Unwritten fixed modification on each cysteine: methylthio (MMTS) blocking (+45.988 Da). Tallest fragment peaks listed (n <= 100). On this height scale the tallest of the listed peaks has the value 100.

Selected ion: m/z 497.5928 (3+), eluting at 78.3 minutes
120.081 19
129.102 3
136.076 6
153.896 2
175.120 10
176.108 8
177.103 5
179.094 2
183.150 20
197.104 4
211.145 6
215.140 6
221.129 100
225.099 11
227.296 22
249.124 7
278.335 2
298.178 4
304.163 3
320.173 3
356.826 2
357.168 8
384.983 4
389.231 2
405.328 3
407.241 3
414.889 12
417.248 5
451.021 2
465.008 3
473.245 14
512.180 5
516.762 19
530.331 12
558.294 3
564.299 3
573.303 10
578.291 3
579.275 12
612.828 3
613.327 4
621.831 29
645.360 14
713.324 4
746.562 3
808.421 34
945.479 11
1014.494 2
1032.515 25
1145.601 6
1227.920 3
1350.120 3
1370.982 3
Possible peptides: {"TFPLSHYDLLER": "99%"}
Calculated mass: 1489.7565 Da; Matched intensity: 77%; Bonds covered: 10 of 11; Precursor neutral mass: 1489.757 Da; Residues the ladder does not order: T1-F2
What each peak is:
175.120: y1
304.163: y2
417.248: y3
530.331: y4
645.360: y5
808.421: y6
945.479: y7
473.245: y7^2+
1032.515: y8
516.762: y8^2+
1145.601: y9
573.303: y9^2+
621.831: y10^2+
414.889: y10^3+
249.124: b2
564.299: y9-18^2+
612.828: y10-18^2+
221.129: a2
183.150: internal PL-28
197.104: internal SH-28
211.145: internal PL
225.099: internal SH
298.178: internal PLS
713.324: internal PLSHYD
120.081: imm(F)
136.076: imm(Y)
613.327: y10-18^2+ isotope

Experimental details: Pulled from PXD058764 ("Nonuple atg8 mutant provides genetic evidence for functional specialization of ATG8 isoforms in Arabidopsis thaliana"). Sample origin: Arabidopsis thaliana. Sample details: strain: Col-0; material: seedlings, 7-day-old; extract: streptavidin pull-down of biotinylated proteins, on-bead trypsin digest. The digesting enzyme was trypsin. Instrument: Orbitrap Exploris 480, HCD.